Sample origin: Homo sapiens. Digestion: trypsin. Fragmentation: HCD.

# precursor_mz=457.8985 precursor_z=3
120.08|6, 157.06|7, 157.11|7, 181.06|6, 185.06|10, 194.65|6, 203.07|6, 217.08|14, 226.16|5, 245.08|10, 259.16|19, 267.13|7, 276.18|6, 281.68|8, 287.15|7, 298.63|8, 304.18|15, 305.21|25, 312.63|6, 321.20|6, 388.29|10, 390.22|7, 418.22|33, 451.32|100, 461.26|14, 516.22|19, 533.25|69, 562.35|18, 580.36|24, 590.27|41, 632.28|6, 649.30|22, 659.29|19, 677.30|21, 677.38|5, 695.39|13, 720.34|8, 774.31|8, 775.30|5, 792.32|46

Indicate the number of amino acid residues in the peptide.
9 residues.

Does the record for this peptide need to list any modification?
Yes; a TMTpro tag on K9.

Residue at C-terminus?
Lysine (K).

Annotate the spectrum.
y(1) 451.32, y(1)^2+ 226.16, y(2) 580.36, y(3) 695.39, b(2) 304.18, b(3) 418.22, b(4) 533.25, b(4)^2+ 267.13, b(5) 590.27, b(6) 677.30, b(7) 792.32, y(2)-H2O 562.35, y(2)-H2O^2+ 281.68, y(3)-H2O 677.38, b(2)-NH3 287.15, b(4)-NH3 516.22, b(6)-H2O 659.29, b(7)-H2O 774.31, b(7)-NH3 775.30, a(2) 276.18, a(3) 390.22, a(6) 649.30, internal SD-H2O 185.06, internal SD 203.07, internal DE-CO 217.08, internal DE 245.08, immonium F 120.08, cleaved tag 305.21

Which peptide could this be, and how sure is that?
{"RFNDGSDEK[+304.2071]": "99%"}

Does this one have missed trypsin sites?
The peptide has 1, after R1.

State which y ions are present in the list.
y1, y2 and y3.